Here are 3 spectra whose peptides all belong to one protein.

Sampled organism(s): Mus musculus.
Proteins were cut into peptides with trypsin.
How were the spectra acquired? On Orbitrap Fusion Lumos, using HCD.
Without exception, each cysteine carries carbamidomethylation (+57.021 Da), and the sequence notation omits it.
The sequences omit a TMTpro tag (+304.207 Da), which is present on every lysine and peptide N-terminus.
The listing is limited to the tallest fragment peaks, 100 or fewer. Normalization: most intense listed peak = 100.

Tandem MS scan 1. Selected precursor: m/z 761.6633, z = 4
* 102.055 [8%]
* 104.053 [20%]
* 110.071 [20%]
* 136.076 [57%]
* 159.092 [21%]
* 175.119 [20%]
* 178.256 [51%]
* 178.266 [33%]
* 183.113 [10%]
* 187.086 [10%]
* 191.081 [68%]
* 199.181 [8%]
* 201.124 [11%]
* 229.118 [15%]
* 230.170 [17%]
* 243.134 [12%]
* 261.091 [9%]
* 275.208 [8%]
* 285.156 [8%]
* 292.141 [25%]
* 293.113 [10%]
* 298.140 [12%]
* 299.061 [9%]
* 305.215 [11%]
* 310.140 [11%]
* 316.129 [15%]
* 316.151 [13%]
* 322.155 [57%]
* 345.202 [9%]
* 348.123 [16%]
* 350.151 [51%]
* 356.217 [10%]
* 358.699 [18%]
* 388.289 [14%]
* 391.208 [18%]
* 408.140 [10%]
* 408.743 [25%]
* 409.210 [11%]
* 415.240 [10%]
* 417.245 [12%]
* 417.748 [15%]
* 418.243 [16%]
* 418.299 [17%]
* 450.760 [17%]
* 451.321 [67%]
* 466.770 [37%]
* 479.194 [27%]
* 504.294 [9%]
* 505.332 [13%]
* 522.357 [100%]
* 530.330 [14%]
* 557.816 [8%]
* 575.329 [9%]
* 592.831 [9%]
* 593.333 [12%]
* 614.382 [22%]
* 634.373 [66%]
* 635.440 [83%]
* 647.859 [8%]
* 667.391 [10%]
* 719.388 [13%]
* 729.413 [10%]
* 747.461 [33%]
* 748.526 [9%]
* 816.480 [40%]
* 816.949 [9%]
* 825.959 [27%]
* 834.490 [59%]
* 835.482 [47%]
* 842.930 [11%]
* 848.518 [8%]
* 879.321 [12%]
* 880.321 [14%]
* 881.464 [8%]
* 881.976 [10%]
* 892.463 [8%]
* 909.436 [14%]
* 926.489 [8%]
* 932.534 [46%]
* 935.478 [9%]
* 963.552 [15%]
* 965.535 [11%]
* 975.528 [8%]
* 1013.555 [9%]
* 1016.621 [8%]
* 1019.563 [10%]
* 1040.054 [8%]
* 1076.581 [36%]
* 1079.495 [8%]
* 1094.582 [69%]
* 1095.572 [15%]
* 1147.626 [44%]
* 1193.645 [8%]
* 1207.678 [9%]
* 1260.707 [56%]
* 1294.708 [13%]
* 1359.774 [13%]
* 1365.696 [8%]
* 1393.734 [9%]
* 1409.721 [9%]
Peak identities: 175.119: y1 +R; 417.245: y3 +IE; 530.330: y4 +L; 667.391: y5 +H; 835.482: y7 +PA; 418.243: y7^2; 932.534: y8 +P; 466.770: y8^2; 1019.563: y9 +S; 1076.581: y10 +G; 1147.626: y11 +A; 1260.707: y12 +L; 1359.774: y13 +V; 825.959: y16^2 +PGH; 975.528: y19^2 +VAE; 1040.054: y20^2 +E; 418.299: b1 +I; 505.332: b2 +S; 634.373: b3 +E; 747.461: b4 +I; 834.490: b5 +S; 965.535: b6 +M; 1094.582: b7 +E; 1193.645: b8 +V; 1393.734: b10 +AE; 842.930: b13^2 +PGH; 892.463: b14^2 +V; 816.949: y16-18^2; 881.464: y17-18^2; 881.976: y17-17^2; 816.480: b5-18; 292.141: int PGH; 298.140: int AEP; 348.123: int SME; 356.217: int LIE; 391.208: int PGHV; 504.294: int PGHVL; 575.329: int PGHVLA; 102.055: imm E; 104.053: imm M; 110.071: imm H; 305.215: whole tag
Peptide call: ISEISMEVAEPGHVLAGSPPAHLIER
Confidence: 99%
Also possible: none found

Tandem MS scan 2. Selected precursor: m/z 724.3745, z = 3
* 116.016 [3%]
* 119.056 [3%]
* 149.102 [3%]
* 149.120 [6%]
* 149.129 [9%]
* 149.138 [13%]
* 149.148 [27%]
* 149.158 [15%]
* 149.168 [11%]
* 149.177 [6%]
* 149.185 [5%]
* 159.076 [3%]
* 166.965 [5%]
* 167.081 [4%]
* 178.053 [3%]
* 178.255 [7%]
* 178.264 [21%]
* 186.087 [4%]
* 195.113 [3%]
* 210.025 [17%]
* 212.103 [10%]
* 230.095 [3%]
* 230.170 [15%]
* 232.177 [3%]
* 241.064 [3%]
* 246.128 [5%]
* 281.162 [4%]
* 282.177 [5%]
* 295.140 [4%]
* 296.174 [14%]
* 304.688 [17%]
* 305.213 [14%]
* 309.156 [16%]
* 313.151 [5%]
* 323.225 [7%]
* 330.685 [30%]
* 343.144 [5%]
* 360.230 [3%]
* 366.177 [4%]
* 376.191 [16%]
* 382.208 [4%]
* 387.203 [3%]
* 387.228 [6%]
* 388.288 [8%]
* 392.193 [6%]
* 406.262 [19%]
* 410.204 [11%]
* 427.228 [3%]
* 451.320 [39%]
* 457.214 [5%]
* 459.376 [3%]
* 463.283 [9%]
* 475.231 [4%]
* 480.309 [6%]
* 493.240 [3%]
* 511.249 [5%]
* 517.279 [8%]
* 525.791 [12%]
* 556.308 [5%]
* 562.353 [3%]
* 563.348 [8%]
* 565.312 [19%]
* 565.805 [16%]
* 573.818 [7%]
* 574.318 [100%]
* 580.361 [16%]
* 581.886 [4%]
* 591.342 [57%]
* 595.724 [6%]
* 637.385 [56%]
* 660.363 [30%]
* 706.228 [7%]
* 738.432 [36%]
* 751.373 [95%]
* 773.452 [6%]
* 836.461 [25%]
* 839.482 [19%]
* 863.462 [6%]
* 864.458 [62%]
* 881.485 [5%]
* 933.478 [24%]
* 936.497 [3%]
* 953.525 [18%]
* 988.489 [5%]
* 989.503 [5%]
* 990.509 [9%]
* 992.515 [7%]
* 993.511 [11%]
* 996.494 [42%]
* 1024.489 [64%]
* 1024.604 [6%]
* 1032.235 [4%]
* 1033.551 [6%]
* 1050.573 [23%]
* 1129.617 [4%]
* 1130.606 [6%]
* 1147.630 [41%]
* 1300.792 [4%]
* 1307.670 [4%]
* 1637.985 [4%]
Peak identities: 451.320: y1 +K; 580.361: y2 +E; 637.385: y3 +G; 738.432: y4 +T; 839.482: y5 +T; 953.525: y6 +N; 1050.573: y7 +P; 525.791: y7^2; 1147.630: y8 +P; 574.318: y8^2; 1307.670: y9 +C; 406.262: b1 +T; 463.283: b2 +G; 591.342: b3 +Q; 751.373: b4 +C; 864.458: b5 +I; 1024.489: b6 +C; 562.353: y2-18; 936.497: y6-17; 1033.551: y7-17; 517.279: y7-17^2; 1129.617: y8-18; 1130.606: y8-17; 565.312: y8-18^2; 565.805: y8-17^2; 563.348: a3; 836.461: a5; 996.494: a6; 159.076: int TG; 186.087: int GQ; 195.113: int PP; 212.103: int PN; 295.140: int PNT-18; 309.156: int PPN; 313.151: int PNT; 410.204: int PPNT; 511.249: int PPNTT; 305.213: whole tag
Peptide call: TGQCICPPNTTGEK
Confidence: 99%
Also possible: none found

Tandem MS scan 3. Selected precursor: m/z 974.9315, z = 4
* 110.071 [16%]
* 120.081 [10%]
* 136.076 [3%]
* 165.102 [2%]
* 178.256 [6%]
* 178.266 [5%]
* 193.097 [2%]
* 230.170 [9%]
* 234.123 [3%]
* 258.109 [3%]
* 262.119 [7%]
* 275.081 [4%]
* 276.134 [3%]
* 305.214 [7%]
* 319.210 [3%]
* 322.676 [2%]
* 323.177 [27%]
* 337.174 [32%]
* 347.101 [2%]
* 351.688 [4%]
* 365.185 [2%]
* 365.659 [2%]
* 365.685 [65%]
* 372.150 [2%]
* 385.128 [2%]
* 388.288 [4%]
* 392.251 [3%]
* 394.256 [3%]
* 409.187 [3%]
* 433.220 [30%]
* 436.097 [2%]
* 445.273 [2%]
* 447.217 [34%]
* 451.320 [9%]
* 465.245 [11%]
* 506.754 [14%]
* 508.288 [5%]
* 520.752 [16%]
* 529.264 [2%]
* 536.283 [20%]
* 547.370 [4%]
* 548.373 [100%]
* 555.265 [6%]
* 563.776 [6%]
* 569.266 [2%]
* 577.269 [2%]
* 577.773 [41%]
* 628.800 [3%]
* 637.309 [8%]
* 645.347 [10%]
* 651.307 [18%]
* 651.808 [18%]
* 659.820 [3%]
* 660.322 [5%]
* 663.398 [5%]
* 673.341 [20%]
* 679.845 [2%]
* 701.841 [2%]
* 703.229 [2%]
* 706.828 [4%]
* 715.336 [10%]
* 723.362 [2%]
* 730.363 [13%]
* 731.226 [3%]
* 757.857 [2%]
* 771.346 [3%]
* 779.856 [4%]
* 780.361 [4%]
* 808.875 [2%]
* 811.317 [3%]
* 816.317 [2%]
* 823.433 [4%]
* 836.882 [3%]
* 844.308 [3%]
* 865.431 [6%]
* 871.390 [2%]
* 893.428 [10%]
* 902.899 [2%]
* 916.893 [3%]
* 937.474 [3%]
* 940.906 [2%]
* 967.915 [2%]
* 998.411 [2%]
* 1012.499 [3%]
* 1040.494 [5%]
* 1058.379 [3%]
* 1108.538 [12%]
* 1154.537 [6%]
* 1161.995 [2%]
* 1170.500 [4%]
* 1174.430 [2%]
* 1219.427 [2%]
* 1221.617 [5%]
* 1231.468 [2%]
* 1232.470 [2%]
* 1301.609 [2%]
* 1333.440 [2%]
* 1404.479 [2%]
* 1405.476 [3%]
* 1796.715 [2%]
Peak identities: 451.320: y1 +K; 548.373: y2 +P; 663.398: y3 +D; 823.433: y4 +C; 937.474: y5 +N; 1108.538: y7 +GN; 1221.617: y8 +L; 679.845: y9^2 +H; 723.362: y10^2 +S; 940.906: y13^2 +CDC; 465.245: b1 +C; 536.283: b2 +A; 673.341: b3 +H; 337.174: b3^2; 730.363: b4 +G; 365.685: b4^2; 893.428: b5 +Y; 447.217: b5^2; 1040.494: b6 +F; 520.752: b6^2; 1154.537: b7 +N; 577.773: b7^2; 1301.609: b8 +F; 651.307: b8^2; 715.336: b9^2 +Q; 779.856: b10^2 +E; 836.882: b12^2 +GG; 916.893: b13^2 +C; 967.915: y14-17^2; 706.828: b9-17^2; 771.346: b10-17^2; 508.288: a2; 645.347: a3; 865.431: a5; 1012.499: a6; 234.123: int FN-28; 258.109: int QE; 262.119: int FN; 275.081: int NC; 276.134: int FQ; 347.101: int ACD; 372.150: int QEGG; 385.128: int CSH; 409.187: int FNF; 436.097: int CDC; 110.071: imm H; 120.081: imm F; 136.076: imm Y; 305.214: whole tag; 651.808: b8^2+i; 780.361: b10^2+i
Peptide call: CAHGYFNFQEGGCIACDCSHLGNNCDPK
Confidence: 99%
Also possible: none found

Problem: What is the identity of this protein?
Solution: Laminin subunit alpha-2 (Lama2, Q60675).